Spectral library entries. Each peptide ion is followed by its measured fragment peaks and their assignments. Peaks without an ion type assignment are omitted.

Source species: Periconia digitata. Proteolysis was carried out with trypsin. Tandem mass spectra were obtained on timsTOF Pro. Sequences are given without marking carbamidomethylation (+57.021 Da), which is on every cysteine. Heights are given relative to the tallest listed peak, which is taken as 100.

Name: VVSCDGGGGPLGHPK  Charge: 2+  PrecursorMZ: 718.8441
1436.681(100) [prec]
1319.610(2) [y14-18]
1238.553(53) [y13]
1220.548(3) [y13-18]
1193.533(4) [b13]
1165.540(1) [a13]
1151.521(9) [y12]
991.488(10) [y11]
876.466(12) [y10]
819.443(4) [y9]
762.419(3) [y8]
705.399(3) [y7]
648.379(2) [y6]
561.231(2) [b5]
438.243(2) [y4]
381.222(1) [y3]
363.092(1) [internal SCD]
Confidence: 0.99

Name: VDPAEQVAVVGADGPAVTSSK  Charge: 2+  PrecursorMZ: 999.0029
1997.008(100) [prec]
1783.906(13) [y19 M+1]
1782.903(9) [y19]
1258.658(6) [y14]
1251.617(1) [b13]
1187.623(4) [y13]
1088.547(13) [y12]
1065.552(3) [b11]
1008.527(16) [b10]
989.482(26) [y11]
932.459(6) [y10]
909.460(16) [b9]
891.450(1) [b9-18]
883.451(2) [y19-17^2]
861.421(4) [y9]
810.397(7) [b8]
793.374(1) [b8-17]
746.396(7) [y8]
739.357(9) [b7]
689.381(2) [y7]
640.291(5) [b6]
596.302(1) [internal PAEQVA]
525.260(1) [internal PAEQV]
512.222(1) [b5]
422.225(3) [y4]
Confidence: 0.99